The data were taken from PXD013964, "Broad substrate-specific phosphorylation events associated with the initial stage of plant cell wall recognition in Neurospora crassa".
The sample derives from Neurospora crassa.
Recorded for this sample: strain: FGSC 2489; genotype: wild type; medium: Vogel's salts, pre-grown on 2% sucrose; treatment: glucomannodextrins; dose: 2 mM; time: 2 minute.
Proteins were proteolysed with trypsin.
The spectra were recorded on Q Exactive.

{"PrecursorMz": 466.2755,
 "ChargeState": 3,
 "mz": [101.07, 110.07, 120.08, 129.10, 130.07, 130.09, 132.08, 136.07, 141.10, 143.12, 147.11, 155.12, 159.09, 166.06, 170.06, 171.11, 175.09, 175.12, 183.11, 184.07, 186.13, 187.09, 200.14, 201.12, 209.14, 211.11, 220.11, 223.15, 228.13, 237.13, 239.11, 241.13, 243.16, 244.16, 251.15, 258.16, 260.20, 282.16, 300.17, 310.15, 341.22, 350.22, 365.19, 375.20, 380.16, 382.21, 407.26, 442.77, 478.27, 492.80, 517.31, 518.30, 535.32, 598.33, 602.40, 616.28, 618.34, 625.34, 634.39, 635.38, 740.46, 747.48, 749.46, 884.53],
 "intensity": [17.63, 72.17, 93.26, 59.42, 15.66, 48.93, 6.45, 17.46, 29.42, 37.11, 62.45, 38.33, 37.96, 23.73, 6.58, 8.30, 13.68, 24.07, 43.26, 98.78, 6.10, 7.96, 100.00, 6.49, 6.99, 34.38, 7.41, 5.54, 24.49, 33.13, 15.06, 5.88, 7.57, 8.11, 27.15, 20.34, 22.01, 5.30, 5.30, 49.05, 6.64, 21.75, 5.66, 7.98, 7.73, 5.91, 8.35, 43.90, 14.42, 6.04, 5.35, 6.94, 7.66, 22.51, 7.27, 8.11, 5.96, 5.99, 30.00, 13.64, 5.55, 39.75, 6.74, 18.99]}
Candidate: NLWVHLVQFLK (99%)
Elemental formula: C69H105N17O14
Calculated mass: 1395.8027 Da
Error: +1.4 ppm
Share of listed intensity explained: 59%
Cleavages seen: 8 of 10
Protein match: DEAD/DEAH box RNA helicase (NCU01857, Q7SHE9)
Precursor neutral mass: 1395.805 Da
Fragment matches: 200.14 a2, 120.08 immonium F, 110.07 immonium H, 147.11 y1, 129.10 y1-18, 130.09 y1-17, 442.77 y7(2+), 747.48 y6, 159.09 immonium W, 211.11 b2-17, 237.13 internal VH, 634.39 y5, 251.15 internal HL, 228.13 b2, 260.20 y2, 350.22 internal VHL, 884.53 y7, 101.07 immonium Q, 478.27 internal HLVQ, 407.26 y3, 375.20 internal VQF, 535.32 y4, 209.14 internal VH-28, 518.30 y4-17, 341.22 internal LVQ, 382.21 b6(2+), 223.15 internal HL-28, 517.31 y4-18, 300.17 internal LW